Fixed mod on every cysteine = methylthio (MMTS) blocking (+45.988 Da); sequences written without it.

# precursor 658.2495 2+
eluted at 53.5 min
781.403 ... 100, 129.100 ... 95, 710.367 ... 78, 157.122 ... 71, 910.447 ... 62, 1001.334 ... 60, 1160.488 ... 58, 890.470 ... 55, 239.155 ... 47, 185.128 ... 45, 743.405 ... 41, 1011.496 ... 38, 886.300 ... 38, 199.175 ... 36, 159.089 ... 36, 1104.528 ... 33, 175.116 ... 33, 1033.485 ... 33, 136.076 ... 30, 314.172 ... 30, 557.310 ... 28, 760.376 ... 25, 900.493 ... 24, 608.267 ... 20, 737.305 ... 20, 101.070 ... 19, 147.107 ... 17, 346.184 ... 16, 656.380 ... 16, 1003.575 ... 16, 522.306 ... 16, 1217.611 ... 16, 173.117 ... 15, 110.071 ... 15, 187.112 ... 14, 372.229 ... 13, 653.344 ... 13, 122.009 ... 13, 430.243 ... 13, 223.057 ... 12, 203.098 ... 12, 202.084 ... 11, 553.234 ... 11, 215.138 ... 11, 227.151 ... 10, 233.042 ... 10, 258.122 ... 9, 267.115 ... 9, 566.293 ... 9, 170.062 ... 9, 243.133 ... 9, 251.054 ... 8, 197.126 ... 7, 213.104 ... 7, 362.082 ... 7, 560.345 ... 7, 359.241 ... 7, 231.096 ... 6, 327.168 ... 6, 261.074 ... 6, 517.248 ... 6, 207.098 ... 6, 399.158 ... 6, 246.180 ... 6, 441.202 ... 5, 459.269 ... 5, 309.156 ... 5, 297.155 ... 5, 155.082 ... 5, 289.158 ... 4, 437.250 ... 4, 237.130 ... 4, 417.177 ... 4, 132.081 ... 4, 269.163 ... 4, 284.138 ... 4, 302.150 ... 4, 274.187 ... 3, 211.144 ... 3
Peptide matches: {"GGSLDCECIGGGR": "90%"}
Mods: only the fixed ones
Cleavages seen: 9 of 12
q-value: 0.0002
Source protein: 14 kDa phosphohistidine phosphatase (PHPT1, A0AAD8CRJ7)
Protein positions: 98-110
Matched peaks: y1 (175.116); b3 (202.084); y3 (289.158); b4-H2O (297.155); y4 (346.184); y5 (459.269); y6 (608.267); y7 (737.305); y8 (886.300); y9 (1001.334)
Looks chimeric with: LLGSQEELASWGHEYVR, 3+, precursor 658.66. Ions: y2 (274.187); y3 (437.250); y4 (566.293); y6 (760.376); y8 (1033.485); y9 (1104.528); y10 (1217.611)

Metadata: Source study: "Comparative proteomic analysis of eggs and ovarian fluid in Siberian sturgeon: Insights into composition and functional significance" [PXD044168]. The sample analysed here came from Acipenser baerii. Digestion protease: trypsin. Measured on Orbitrap Exploris 480.